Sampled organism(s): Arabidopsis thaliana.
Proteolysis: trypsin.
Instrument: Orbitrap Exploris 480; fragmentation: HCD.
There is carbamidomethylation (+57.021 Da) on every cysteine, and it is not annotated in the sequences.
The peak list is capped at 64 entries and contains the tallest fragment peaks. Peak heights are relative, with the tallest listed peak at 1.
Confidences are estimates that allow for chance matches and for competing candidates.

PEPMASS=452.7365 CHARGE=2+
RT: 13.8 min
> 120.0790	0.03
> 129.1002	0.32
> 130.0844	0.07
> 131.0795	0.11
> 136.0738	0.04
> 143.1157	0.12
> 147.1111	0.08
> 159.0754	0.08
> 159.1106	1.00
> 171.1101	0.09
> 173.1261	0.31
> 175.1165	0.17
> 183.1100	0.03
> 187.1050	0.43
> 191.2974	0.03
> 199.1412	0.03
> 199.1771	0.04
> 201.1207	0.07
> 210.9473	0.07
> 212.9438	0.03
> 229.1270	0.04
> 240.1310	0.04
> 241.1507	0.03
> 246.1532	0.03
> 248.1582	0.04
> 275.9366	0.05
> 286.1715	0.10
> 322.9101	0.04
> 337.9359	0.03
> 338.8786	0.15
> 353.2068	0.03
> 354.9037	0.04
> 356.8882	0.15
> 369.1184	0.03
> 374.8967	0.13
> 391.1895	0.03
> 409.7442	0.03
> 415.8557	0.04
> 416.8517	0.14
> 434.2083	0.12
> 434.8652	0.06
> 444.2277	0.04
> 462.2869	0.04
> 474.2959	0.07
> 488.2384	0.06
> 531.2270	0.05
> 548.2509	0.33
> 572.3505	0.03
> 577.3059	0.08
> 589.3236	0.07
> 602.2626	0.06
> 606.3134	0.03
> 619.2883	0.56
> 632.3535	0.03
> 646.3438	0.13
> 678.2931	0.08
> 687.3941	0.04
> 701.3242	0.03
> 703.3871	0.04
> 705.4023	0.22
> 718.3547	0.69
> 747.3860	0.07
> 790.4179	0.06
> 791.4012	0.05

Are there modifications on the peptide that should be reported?
None.

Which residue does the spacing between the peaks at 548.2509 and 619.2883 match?
The gap amounts to 71.0374; the matching residue is alanine (A) at residue mass 71.0371.

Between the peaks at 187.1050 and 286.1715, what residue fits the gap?
The gap comes to 99.0665. The residue that fits is valine (V), residue mass 99.0684.

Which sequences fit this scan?
SVVANGMAR
ID confidence: 99%
Alternative assignments: none close

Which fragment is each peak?
143.1157 (internal VA-CO), 159.1106 (a2), 171.1101 (internal VA), 175.1165 (y1), 187.1050 (b2), 199.1412 (internal VV), 229.1270 (y2-NH3), 246.1532 (y2), 286.1715 (b3), 434.2083 (y4), 531.2270 (y5-NH3), 548.2509 (y5), 602.2626 (y6-NH3), 619.2883 (y6), 701.3242 (y7-NH3), 718.3547 (y7)

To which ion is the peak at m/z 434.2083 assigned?
m/z 434.2083 is due to y4, that is, the last 4 residues (GMAR), charge 1+.

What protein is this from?
S-adenosylmethionine synthase 1 (SAM1, P23686), residues 292 to 300; the same sequence is also encoded elsewhere (other genes: 4).